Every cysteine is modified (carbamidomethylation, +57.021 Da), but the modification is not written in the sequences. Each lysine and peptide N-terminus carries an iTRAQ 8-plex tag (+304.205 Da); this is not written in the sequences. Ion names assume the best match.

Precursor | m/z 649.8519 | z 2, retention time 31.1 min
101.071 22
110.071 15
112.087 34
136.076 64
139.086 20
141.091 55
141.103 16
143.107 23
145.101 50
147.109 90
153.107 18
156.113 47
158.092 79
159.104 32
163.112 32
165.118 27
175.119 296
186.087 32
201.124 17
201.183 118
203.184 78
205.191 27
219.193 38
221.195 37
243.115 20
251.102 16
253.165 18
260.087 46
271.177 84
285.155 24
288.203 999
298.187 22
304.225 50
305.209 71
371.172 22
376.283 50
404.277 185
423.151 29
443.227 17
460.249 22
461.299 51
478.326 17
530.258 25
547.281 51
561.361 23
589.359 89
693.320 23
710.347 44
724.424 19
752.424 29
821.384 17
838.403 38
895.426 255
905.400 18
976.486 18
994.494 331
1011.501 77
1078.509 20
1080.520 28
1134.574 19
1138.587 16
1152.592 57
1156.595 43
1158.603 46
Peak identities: imm. Q at 101.071, imm. R-NH3 at 112.087, imm. Y at 136.076, y1-NH3 at 158.092, y1 at 175.119, internal GQ at 186.087, internal YS at 251.102, internal SGD at 260.087, y2-NH3 at 271.177, y2 at 288.203, a1 at 376.283, b1 at 404.277, internal YSGD at 423.151, y4-NH3 at 443.227, y4 at 460.249, b2 at 461.299, y5-NH3 at 530.258, y5 at 547.281, a3 at 561.361, b3 at 589.359, y6-NH3 at 693.320, y6 at 710.347, a4 at 724.424, b4 at 752.424, y7-NH3 at 821.384, y7 at 838.403, y8 at 895.426, b7 at 1011.501
Candidates, best first:
- VGQYSGDLR, probability 99%
PTMs: only the fixed ones
Calculated monoisotopic mass: 1297.6933 Da
Error: -3.1 ppm
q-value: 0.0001
Precursor neutral mass: 1297.689 Da
Residues whose order the peaks leave open: G6-D7

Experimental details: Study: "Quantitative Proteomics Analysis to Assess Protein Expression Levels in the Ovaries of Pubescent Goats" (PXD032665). Sample from Capra hircus. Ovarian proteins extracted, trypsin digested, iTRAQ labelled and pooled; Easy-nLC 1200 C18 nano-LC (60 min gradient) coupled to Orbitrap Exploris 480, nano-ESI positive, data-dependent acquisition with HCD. Protein digestion was performed with trypsin.